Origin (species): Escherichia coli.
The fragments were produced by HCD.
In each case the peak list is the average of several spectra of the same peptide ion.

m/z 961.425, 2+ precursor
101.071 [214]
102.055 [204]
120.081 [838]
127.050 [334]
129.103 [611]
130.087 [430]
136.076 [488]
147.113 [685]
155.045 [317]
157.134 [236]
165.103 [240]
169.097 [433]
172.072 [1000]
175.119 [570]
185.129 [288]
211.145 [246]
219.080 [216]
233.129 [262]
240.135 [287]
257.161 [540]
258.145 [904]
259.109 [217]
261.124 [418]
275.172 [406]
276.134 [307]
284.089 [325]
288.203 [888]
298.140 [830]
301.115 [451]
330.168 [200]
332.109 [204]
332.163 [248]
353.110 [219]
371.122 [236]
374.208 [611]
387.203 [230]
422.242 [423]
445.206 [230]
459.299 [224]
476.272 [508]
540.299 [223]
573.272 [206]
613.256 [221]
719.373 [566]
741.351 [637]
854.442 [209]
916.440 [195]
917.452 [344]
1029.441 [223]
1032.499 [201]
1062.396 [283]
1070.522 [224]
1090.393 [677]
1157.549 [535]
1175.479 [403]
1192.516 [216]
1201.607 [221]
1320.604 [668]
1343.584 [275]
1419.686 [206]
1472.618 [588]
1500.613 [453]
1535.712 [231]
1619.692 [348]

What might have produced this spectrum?
  GNESDVYSSEIPAEFQK and a sodium ion in place of a proton (+21.982 Da), position not fixed by the fragments | 0.99

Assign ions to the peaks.
172.072,b2
258.145,y2-17
120.081,Imm-F
147.113,y1
1320.604,y11
741.351,y6
129.103,y1-18
1472.618,a14
257.161,y2-18
1157.549,y10
136.076,Imm-Y
1500.613,b14
301.115,b3
130.087,y1-17
422.242,y3
275.172,y2
284.089,b3-17
155.045,b2-17
371.122,b4-17
1070.522,y9
101.071,Imm-Q
854.442,y7
573.272,y4
1419.686,y12
332.109,int(ESD)
102.055,Imm-E
330.168,int(SEI)

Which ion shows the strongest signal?
m/z 172.072: b2, the first 2 residues (GN), charge 1+.

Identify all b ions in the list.
b2, b3 and b14.